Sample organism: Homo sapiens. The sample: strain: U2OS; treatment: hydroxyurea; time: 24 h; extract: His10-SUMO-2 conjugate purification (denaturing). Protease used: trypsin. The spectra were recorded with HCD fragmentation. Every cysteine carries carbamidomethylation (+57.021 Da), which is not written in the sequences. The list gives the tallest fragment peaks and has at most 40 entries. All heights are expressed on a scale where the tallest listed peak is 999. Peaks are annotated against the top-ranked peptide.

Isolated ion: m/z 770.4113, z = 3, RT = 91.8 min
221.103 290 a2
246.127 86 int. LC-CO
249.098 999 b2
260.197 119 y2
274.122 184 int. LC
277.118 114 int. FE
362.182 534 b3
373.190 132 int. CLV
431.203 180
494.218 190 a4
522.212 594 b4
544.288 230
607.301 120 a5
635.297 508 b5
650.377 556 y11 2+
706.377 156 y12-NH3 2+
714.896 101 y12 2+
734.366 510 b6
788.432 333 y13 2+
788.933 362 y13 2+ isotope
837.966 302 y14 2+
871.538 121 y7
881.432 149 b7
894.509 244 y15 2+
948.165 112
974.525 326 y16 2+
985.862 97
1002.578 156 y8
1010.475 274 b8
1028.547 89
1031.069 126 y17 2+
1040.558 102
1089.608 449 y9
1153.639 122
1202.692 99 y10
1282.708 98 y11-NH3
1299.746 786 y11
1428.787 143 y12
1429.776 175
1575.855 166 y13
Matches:
1) (pyro)-QHLCLVFEPLSMNLREVLK (prob. 99%)
Chemical formula: C104H169N27O28S2; Theoretical neutral mass: 2308.2072 Da; Precursor error: +2.1 ppm; Matched intensity: 89%; Cleavages seen: 12 of 18; Neutral mass: 2308.212 Da; Residues whose order the peaks leave open: Q1-H2, N13-V17, L18-K19